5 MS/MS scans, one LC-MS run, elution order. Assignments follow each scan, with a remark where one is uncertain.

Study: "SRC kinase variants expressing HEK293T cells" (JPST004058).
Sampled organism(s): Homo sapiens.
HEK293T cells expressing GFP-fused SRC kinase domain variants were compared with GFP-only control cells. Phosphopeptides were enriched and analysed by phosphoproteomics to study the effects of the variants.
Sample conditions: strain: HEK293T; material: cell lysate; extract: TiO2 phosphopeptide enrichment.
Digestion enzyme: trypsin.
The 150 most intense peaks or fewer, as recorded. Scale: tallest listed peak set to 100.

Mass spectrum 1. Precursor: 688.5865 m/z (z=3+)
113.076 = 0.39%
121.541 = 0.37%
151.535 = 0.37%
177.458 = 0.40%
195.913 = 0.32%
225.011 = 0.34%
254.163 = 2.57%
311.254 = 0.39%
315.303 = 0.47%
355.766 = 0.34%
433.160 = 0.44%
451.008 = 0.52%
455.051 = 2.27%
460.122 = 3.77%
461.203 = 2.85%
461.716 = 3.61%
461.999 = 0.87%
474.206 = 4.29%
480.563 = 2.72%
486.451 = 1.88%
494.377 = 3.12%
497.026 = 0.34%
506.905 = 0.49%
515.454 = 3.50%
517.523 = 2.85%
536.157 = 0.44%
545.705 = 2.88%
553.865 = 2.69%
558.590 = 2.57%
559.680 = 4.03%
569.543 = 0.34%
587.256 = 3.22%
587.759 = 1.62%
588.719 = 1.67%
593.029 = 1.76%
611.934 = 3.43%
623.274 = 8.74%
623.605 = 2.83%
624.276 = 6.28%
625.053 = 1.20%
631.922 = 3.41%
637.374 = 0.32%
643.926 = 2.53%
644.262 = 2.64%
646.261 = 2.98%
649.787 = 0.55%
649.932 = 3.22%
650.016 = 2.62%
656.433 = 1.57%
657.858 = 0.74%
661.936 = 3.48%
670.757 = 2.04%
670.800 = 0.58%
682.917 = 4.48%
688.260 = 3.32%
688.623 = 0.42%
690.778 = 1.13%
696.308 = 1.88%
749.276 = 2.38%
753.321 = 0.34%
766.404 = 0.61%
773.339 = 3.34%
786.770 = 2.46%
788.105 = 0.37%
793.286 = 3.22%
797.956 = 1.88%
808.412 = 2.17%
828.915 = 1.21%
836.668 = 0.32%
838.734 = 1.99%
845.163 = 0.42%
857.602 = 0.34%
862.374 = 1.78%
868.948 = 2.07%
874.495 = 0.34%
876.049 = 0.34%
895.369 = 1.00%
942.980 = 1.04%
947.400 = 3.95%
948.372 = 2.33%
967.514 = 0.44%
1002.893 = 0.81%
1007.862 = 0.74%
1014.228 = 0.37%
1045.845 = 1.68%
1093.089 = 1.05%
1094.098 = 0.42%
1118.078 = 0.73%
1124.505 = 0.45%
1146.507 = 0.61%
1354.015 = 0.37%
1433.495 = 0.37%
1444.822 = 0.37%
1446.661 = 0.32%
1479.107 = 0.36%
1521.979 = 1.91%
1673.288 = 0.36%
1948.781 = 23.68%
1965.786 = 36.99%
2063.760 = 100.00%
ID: RPES[Phospho]SSS[Phospho]PESSSGHTEDK (confidence 35%) / RPESS[Phospho]SS[Phospho]PESSSGHTEDK (confidence 25%) / RPESSS[Phospho]S[Phospho]PESSSGHTEDK (confidence 20%)
Same sequence; the site is what is uncertain.
Species: Homo sapiens
Peak labels (first sequence): y7+ (773.339); y9+ (947.400); y9++ (474.206); y11++ (587.256); y12++ (670.757); b2+ (254.163); b14++ (786.770); y14-NH3++ (749.276); b7-H3PO4+ (793.286); precursor-NH3+++ (682.917); precursor+ (2063.760); y11++ iso1 (587.759)

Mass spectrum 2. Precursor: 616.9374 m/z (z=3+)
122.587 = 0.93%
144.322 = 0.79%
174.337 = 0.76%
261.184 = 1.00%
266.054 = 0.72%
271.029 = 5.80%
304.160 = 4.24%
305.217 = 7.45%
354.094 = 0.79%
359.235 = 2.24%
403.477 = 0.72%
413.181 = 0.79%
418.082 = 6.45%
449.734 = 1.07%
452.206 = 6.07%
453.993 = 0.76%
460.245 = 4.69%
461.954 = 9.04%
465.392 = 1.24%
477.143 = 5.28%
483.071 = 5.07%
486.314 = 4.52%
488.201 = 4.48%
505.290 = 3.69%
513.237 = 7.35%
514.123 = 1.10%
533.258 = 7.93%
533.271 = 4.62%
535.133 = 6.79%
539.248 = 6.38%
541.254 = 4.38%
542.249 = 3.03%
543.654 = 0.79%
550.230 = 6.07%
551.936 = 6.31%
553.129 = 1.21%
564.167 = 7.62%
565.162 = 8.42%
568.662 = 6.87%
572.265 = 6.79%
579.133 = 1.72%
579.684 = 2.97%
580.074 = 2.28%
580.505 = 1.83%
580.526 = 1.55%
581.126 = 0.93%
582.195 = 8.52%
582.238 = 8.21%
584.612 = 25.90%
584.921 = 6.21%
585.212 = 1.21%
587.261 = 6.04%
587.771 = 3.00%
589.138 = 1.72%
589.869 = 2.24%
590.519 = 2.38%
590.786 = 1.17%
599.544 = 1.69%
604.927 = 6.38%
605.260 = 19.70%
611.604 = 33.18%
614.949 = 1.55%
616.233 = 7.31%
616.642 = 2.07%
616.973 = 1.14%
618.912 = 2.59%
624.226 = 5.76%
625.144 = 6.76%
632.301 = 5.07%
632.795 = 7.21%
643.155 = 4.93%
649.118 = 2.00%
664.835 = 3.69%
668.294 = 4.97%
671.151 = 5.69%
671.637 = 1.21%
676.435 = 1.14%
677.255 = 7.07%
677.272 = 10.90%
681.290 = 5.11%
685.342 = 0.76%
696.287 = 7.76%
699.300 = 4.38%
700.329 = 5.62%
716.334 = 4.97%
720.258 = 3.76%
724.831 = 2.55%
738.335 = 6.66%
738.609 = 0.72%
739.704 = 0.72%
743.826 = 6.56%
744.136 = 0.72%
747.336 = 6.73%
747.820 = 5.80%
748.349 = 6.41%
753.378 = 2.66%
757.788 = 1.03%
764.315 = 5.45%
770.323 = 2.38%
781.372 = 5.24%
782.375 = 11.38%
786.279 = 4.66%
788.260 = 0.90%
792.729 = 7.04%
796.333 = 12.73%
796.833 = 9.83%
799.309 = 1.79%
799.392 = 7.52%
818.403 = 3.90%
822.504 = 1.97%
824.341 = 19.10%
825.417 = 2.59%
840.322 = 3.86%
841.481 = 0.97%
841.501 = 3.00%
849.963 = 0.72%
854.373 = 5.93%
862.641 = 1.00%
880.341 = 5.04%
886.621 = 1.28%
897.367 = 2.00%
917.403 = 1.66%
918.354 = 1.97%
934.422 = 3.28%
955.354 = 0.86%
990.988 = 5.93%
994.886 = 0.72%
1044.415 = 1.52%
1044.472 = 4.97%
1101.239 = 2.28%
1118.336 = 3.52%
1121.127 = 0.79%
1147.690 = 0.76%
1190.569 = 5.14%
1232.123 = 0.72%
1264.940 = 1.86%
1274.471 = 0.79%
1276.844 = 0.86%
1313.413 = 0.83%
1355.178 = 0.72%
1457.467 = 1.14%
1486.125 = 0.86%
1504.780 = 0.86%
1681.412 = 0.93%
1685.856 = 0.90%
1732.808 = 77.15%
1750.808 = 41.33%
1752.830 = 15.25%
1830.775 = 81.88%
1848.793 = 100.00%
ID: EKTES[Phospho]ELKFEEDER (confidence 85%)
PTMs: phosphorylation on S5
Share of listed intensity explained: 23%
Cleavages seen: 7 of 13
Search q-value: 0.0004
Species: Homo sapiens
Peak labels: y2+ (304.160); y5+ (677.272); y6+ (824.341); y8++ (533.258); y10++ (681.290); y12++ (796.333); b7+ (897.367); b8++ (513.237); y7-H2O+ (934.422); y10-H3PO4++ (632.301); y12-H3PO4++ (747.336); b7-H3PO4+ (799.392); b7-NH3+ (880.341); b12-H2O++ (764.315); precursor+ (1848.793); y12++ iso1 (796.833)

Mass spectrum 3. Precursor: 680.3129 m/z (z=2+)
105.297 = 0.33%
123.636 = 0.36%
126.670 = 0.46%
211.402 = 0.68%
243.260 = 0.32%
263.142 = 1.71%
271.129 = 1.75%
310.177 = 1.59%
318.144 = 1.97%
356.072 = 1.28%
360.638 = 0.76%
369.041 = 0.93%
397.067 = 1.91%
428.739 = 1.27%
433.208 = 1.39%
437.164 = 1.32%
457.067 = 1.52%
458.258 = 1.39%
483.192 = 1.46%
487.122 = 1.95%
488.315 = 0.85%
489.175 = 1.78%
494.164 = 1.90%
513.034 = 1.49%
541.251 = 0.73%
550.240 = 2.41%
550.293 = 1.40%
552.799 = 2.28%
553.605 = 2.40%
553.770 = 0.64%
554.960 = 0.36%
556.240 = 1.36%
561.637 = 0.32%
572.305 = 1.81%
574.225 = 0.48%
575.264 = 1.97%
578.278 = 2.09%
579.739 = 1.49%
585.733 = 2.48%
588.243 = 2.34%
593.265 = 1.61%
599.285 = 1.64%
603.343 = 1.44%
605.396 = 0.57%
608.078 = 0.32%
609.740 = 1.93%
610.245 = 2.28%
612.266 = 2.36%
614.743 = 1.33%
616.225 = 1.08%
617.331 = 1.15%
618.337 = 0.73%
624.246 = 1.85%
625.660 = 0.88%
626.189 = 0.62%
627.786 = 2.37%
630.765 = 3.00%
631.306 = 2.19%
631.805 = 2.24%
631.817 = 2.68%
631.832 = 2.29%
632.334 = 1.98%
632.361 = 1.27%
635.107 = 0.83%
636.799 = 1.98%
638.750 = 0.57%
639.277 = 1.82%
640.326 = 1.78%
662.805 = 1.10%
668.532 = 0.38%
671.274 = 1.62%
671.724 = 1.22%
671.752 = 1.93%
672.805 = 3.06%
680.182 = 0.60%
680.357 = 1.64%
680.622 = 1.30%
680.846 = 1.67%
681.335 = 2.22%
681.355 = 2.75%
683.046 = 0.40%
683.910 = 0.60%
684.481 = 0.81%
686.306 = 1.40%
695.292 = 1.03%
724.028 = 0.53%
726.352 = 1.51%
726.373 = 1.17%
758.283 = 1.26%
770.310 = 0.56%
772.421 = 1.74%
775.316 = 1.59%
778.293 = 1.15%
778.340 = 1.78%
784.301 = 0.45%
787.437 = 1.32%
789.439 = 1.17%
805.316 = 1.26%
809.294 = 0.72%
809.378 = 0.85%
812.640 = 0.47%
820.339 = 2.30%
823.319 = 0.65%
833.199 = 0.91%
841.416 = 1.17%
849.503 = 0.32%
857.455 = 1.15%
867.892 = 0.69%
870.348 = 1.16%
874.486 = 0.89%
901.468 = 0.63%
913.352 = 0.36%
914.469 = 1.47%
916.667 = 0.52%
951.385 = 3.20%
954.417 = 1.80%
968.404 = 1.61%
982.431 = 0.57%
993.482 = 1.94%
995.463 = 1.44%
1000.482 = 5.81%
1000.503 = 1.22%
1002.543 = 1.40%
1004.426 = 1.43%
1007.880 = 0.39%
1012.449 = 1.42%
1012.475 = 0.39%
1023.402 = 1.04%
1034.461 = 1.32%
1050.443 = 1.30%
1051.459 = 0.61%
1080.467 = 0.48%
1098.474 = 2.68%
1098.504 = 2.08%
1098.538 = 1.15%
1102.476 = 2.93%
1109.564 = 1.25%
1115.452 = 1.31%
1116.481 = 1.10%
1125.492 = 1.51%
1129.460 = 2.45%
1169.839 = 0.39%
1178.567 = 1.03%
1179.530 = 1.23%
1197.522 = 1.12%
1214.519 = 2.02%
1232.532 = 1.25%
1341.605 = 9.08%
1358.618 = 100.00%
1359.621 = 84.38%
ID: KESY[Phospho]SIYVYK (confidence 75%) / KES[Phospho]YSIYVYK (confidence 10%)
Same sequence; the site is what is uncertain.
Peak labels (first sequence): y2+ (310.177); y4+ (572.305); y6+ (772.421); y8+ (1102.476); b7+ (951.385); b8+ (1050.443); y9-NH3+ (1214.519); b6-H2O+ (770.310); precursor+ (1359.621)

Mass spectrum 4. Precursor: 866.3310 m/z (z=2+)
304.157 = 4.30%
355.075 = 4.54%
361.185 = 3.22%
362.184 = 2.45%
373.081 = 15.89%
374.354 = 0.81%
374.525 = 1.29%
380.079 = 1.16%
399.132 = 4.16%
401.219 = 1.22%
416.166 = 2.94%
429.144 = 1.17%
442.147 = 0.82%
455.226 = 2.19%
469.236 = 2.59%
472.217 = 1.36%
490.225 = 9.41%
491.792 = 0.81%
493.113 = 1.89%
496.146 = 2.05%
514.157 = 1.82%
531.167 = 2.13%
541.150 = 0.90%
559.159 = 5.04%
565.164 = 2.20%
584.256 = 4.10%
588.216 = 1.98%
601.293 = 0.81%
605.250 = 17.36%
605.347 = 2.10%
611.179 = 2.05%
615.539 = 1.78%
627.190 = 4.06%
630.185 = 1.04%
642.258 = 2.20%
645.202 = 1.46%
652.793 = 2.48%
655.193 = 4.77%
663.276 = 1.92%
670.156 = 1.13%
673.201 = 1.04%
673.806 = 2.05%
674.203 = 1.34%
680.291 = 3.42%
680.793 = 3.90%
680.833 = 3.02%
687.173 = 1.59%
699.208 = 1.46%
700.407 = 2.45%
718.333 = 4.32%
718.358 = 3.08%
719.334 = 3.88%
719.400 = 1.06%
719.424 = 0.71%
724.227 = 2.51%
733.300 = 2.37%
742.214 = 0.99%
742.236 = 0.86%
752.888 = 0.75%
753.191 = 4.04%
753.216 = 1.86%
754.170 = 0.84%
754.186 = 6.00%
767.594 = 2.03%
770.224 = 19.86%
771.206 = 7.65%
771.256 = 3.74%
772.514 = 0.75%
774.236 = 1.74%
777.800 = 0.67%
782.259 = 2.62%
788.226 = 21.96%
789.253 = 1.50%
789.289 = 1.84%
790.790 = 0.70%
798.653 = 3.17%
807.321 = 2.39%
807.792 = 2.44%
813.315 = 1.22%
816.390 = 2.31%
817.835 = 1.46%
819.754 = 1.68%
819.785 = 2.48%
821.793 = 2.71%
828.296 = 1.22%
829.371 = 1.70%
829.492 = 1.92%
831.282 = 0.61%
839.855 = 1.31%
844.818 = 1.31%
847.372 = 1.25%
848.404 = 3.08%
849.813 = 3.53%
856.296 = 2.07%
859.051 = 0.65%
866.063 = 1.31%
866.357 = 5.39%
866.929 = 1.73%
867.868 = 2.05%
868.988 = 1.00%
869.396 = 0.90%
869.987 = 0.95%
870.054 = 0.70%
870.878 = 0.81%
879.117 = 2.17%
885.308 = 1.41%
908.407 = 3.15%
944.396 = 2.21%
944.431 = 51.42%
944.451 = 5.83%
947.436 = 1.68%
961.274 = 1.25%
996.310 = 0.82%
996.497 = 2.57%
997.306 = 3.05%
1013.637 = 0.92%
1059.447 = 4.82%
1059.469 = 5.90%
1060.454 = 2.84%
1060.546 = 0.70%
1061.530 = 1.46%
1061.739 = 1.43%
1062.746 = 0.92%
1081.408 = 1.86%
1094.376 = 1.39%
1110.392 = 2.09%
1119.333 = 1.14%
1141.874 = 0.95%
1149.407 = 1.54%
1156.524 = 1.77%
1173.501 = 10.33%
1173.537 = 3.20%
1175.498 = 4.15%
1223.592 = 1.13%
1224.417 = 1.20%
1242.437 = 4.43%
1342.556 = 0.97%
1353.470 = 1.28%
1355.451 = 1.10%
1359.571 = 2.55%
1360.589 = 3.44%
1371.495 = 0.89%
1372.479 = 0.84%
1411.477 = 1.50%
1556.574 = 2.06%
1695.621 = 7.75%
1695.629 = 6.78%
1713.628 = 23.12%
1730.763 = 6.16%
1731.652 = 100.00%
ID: EY[Phospho]WNDPELDEGER (confidence 99%)
PTMs: phosphorylation on Y2
Share of listed intensity explained: 57%
Cleavages seen: 10 of 12
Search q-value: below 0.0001
Species: Homo sapiens
Peak labels: y2+ (304.157); y3+ (361.185); y4+ (490.225); y5+ (605.250); y6+ (718.333); y7+ (847.372); y8+ (944.431); y9+ (1059.469); y10+ (1173.501); y11+ (1359.571); y11++ (680.291); b2+ (373.081); b3+ (559.159); b4+ (673.201); b5+ (788.226); b9+ (1242.437); b10+ (1371.495); y4-H2O+ (472.217); y5-NH3+ (588.216); y7-H2O+ (829.371); y11-NH3+ (1342.556); b2-H2O+ (355.075); b3-H2O+ (541.150); b4-H2O+ (655.193); b5-H2O+ (770.224); b5-NH3+ (771.206); b7-H2O+ (996.310); b7-NH3+ (997.306); b8-NH3+ (1110.392); b9-H2O+ (1224.417); b10-H2O+ (1353.470); b11-NH3+ (1411.477); a3+ (531.167); a4+ (645.202); precursor+ (1731.652); PELDE internal (584.256); y11++ iso1 (680.793); y6+ iso1 (719.334)

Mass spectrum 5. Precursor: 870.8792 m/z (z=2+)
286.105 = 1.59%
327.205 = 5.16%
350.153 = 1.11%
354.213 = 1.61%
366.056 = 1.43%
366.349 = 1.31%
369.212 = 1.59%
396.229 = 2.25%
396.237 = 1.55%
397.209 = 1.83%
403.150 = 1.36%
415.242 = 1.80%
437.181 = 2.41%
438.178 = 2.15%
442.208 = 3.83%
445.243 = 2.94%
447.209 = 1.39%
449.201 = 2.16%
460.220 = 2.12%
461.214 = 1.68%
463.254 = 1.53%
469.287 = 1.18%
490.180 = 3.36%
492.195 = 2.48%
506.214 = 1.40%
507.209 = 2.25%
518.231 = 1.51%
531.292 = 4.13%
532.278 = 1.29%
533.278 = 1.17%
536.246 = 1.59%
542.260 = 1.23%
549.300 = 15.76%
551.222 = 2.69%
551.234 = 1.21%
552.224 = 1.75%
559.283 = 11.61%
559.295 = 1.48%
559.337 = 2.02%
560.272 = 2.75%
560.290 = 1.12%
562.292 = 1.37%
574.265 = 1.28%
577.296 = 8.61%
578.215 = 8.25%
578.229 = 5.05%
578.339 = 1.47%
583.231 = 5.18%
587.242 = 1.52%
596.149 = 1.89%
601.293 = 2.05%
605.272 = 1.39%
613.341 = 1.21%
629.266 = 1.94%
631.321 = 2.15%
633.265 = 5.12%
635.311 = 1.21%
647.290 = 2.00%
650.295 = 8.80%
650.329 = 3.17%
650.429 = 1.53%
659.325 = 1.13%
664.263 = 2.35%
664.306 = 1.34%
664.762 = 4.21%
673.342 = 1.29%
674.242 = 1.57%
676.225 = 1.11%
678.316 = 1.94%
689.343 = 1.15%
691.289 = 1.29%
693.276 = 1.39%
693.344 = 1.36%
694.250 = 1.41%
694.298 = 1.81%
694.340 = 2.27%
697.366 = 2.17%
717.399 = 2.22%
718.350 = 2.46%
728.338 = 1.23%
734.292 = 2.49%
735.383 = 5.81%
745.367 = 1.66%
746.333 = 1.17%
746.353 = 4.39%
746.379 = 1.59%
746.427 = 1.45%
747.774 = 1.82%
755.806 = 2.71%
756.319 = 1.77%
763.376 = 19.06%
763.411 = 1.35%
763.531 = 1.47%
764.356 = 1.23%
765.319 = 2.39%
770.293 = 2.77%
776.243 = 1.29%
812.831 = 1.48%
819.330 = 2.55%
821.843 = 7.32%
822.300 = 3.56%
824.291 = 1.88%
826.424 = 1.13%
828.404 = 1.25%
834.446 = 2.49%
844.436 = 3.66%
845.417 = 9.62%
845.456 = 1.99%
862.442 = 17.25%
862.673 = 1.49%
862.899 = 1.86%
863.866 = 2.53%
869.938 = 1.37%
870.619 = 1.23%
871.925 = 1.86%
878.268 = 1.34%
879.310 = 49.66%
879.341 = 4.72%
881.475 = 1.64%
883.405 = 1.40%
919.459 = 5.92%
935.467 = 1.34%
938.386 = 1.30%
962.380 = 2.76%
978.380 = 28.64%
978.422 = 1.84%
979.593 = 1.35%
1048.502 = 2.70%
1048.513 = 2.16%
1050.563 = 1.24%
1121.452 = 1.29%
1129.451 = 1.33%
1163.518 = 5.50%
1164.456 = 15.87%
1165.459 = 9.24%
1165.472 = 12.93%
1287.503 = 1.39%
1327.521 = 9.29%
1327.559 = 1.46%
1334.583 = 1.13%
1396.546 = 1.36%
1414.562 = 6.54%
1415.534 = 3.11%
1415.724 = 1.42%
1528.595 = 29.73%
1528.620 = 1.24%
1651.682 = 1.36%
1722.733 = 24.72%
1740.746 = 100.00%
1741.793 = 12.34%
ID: VLNSYWVGEDSTY[Phospho]K (confidence 99%)
PTMs: phosphorylation on Y13
Share of listed intensity explained: 58%
Cleavages seen: 9 of 13
Species: Homo sapiens
Peak labels: y4+ (578.215); y7+ (879.310); y8+ (978.380); y9+ (1164.456); y10+ (1327.521); y10++ (664.263); y11+ (1414.562); y12+ (1528.595); b3+ (327.205); b5+ (577.296); b6+ (763.376); b7+ (862.442); b8+ (919.459); b9+ (1048.513); y5-NH3+ (676.225); y11-H2O+ (1396.546); y13-NH3++ (812.831); b4-NH3+ (397.209); b5-H2O+ (559.283); b5-NH3+ (560.272); b6-H2O+ (745.367); b6-NH3+ (746.353); b7-H2O+ (844.436); b7-NH3+ (845.417); b12-NH3+ (1334.583); a5+ (549.300); a6+ (735.383); a7+ (834.446); precursor+ (1740.746); SYW internal (437.181); SYWV internal (536.246); NSYW internal (551.222); NSYW internal iso1 (552.224); y9+ iso1 (1165.459)